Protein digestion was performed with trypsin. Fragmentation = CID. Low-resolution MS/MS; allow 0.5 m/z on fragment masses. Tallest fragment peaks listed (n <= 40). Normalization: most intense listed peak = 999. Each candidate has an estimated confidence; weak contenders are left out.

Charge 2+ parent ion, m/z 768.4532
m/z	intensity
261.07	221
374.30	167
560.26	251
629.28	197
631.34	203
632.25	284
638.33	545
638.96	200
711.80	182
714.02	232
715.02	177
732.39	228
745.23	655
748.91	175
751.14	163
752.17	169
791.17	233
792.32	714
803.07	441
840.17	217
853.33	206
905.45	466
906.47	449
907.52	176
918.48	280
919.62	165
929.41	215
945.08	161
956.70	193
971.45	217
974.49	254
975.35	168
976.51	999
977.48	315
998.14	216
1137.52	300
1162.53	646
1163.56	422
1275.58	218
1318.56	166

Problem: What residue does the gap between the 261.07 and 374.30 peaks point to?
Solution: Measured gap 113.23 versus residue mass 113.08: a match to leucine or isoleucine (L/I).

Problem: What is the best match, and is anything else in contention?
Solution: LFLWGQALYIIAK (confidence 99%)

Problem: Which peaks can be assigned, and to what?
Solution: b2 (261.07), b3 (374.30), b4 (560.26), y11^2+ (638.33), y12^2+ (711.80), b6 (745.23), b8 (929.41), y9 (976.51), y9 isotope (977.48), y10 (1162.53), y10 isotope (1163.56), y11 (1275.58), b11 (1318.56)